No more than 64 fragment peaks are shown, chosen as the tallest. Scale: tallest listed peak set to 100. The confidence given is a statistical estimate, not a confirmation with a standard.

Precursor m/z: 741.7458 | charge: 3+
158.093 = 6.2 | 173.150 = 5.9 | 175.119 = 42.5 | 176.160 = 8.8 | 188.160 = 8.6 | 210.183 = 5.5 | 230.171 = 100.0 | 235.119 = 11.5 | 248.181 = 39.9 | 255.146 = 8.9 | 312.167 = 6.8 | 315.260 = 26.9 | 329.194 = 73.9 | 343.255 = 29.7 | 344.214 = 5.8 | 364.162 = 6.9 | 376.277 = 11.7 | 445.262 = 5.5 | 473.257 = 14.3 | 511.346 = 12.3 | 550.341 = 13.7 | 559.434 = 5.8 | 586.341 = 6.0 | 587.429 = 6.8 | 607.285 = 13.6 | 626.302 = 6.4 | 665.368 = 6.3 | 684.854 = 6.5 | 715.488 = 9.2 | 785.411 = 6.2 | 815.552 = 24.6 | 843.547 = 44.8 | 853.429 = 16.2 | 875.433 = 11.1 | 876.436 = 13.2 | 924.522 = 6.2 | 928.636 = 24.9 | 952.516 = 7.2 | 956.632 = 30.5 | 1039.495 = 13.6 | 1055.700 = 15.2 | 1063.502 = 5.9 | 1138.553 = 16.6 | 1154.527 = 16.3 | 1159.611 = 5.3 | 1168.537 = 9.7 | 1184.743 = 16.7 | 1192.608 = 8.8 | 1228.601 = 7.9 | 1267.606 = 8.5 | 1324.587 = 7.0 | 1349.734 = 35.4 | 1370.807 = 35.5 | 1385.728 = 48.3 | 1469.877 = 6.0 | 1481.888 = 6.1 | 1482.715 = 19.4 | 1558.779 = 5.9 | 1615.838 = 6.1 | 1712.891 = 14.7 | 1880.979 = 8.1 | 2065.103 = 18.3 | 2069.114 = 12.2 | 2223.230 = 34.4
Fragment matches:
y1-NH3: 158.093
y1: 175.119
intact tag: 230.171
a1: 559.434
b1: 587.429
y5: 626.302
b2: 715.488
a3: 815.552
b3: 843.547
y7: 853.429
a4: 928.636
b4: 956.632
y9: 1039.495
b5: 1055.700
y10: 1168.537
b6: 1184.743
y11: 1267.606
b8: 1370.807
b9: 1469.877
precursor: 2223.230
Candidate sequences:
#1 (+229.16)-K(+229.16)QQLVEADVQAHQDR, 99%
Modifications: a TMT 6/10/11-plex tag on the N-terminus and a TMT 6/10/11-plex tag on K1
Precursor mass error: -0.8 ppm
Share of listed intensity explained: 43%
Neutral mass: 2222.216 Da

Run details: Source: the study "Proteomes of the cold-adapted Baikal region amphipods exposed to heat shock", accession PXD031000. Recorded for this sample: organism: Eulimnogammarus verrucosus; material: whole body; mixed conditions: heat shock (24.6 °C, 24 h), control 6 °C before and after exposition, pooled reference. The protease here was trypsin. Instrument for these spectra: Q Exactive. Where isotope peaks gave a fragment's charge, it was converted to its singly charged m/z.